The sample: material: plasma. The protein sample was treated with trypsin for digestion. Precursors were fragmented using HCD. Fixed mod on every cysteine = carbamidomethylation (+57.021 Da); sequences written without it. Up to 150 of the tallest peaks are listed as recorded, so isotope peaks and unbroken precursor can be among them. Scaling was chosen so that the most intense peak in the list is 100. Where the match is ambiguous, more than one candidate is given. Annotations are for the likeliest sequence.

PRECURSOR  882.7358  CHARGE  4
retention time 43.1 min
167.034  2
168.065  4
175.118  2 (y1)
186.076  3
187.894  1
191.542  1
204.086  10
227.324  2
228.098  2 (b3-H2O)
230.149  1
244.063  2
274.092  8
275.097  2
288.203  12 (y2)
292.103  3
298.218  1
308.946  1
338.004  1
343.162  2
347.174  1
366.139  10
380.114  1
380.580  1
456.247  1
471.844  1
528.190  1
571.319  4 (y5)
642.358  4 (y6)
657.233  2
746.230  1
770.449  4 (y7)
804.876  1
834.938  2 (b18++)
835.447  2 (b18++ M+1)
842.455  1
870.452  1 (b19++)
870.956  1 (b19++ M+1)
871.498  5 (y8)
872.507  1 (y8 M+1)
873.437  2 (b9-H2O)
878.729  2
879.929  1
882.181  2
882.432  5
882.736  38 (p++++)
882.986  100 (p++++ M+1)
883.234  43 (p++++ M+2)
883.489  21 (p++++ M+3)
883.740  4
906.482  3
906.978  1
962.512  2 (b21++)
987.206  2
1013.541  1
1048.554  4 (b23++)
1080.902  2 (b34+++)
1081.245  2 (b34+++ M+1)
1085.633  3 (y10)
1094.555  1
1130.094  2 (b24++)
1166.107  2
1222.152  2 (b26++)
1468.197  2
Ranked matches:
#1 ASSFLGEKASAGLLGAHAAAITAYALTLTKAPADLR, probability 90%
Mods: none; Calculated mass: 3526.9148 Da; Precursor mass error: -0.2 ppm; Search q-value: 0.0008